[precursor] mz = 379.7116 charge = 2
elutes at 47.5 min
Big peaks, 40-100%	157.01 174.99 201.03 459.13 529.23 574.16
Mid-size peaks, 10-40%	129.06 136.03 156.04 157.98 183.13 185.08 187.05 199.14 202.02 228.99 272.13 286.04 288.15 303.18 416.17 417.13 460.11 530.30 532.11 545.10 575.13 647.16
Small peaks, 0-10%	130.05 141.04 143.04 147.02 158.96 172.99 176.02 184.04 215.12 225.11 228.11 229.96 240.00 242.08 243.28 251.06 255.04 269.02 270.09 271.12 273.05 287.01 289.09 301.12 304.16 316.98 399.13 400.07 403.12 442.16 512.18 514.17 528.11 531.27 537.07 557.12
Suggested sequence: QTSVAPR (0.70); else DGGLQLR (0.05); else something unlisted (0.25)
More than one sequence is compatible with the scan.
Precursor neutral mass: 757.409 Da
Interpreted peaks for the leading candidate:
157.01 → y1-H2O
174.99 → y1
255.04 → y2-NH3
272.13 → y2
316.98 → b3
399.13 → b4-NH3
416.17 → b4
442.16 → y4
529.23 → y5
530.30 → y5 isotope

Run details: This one is from Homo sapiens. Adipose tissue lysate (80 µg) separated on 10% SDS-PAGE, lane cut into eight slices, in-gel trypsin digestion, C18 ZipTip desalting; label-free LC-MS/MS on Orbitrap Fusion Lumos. Experimental condition: run type: fraction series; material: subcutaneous adipose tissue; fraction: gel slice 1. enzyme=trypsin. Spectrometer: Orbitrap Fusion Lumos. Fragments were measured at unit resolution, so match them within 0.5 m/z.